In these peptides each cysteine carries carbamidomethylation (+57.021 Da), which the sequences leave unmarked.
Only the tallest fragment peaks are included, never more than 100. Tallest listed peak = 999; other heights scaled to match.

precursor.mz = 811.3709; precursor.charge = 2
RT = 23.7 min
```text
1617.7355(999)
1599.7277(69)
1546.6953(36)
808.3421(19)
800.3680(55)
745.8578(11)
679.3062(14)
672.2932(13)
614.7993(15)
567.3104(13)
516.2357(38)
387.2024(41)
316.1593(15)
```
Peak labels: 614.80 (y10++), 745.86 (y12++)
Best hit: MDFTLDQKHEMAR, 60%
Observed mass: 1620.727 Da

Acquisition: Proteins were cut into peptides with trypsin.